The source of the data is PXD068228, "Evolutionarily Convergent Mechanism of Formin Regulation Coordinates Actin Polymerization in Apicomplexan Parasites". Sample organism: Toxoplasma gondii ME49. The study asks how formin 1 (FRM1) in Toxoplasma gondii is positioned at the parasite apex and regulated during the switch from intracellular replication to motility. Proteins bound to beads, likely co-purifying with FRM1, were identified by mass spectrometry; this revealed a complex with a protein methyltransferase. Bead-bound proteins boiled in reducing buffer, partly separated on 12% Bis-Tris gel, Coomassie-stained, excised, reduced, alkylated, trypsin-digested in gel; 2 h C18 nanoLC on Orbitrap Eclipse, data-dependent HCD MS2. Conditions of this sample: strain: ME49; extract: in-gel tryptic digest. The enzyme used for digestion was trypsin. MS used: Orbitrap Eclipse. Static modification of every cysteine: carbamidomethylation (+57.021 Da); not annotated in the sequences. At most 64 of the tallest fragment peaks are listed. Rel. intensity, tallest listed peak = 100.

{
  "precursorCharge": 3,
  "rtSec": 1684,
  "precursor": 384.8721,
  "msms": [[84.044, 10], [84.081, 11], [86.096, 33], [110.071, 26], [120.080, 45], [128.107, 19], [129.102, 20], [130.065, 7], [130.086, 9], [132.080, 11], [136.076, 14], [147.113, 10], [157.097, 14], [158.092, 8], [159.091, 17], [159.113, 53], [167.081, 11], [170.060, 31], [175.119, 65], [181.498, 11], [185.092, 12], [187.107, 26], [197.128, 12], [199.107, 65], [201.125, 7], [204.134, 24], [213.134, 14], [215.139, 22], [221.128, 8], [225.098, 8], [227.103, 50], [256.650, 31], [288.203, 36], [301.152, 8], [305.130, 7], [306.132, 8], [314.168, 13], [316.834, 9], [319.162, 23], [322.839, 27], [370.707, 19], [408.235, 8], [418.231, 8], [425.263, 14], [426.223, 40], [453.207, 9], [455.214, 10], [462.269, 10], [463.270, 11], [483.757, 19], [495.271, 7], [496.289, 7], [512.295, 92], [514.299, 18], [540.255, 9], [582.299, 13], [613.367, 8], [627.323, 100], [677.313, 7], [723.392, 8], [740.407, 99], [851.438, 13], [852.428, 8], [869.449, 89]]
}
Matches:
  VSPELDSHLR: 99%
Mods: none; Formula: C49H81N15O17; Precursor error: +0.9 ppm; Bond coverage: 8 of 9; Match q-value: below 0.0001; Source protein: lipoate--protein ligase (TGME49_271820, S8EYM8); Location: 455-464; Observed mass: 1151.594 Da; Order taken from the database: V1-S2
Fragment annotation:
y1: 175.119
y2: 288.203
y3: 425.263
y3 2+: 213.134
y4: 512.295
y4 2+: 256.650
y5: 627.323
y5 2+: 314.168
y6: 740.407
y6 2+: 370.707
y7: 869.449
y8 2+: 483.757
y8 3+: 322.839
b2: 187.107
y1-NH3: 158.092
y3-NH3: 408.235
y4-NH3: 495.271
y7-H2O: 851.438
y7-NH3: 852.428
y7-H2O 2+: 426.223
a2: 159.113
internal-SP-CO: 157.097
internal-SP-H2O: 167.081
internal-SP: 185.092
internal-PE-CO: 199.107
internal-SH: 225.098
internal-PE: 227.103
internal-LDSH: 453.207
internal-PELD: 455.214
Imm-E-H2O: 84.044
Imm-L/I: 86.096
Imm-H: 110.071